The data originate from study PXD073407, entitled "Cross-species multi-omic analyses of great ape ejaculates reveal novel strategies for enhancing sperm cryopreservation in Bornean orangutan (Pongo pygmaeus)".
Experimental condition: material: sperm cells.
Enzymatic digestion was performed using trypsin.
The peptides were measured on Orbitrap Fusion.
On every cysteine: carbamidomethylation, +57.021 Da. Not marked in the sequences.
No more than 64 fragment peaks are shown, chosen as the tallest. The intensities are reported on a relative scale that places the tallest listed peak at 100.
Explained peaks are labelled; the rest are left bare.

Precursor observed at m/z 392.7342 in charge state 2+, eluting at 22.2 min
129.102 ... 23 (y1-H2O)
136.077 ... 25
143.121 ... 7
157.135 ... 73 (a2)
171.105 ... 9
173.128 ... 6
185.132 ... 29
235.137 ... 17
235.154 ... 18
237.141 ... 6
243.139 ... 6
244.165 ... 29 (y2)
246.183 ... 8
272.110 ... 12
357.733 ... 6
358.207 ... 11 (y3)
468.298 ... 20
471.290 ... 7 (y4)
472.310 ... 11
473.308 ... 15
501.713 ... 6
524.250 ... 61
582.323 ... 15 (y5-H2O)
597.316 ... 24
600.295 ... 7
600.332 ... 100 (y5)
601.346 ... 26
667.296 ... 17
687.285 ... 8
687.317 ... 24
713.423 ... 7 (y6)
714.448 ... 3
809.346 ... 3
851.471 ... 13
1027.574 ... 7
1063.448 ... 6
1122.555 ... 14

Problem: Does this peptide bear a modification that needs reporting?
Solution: No reportable modification.

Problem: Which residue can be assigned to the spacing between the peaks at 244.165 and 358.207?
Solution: Observed difference: 114.042. Matching residue: asparagine (N). Residue mass: 114.043.

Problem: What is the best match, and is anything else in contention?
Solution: AIELNPK [0.99]

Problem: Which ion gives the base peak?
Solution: The peak at m/z 600.332 comes from y5, that is, the last 5 residues (ELNPK), charge 1+.

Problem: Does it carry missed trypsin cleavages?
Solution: Count: 0.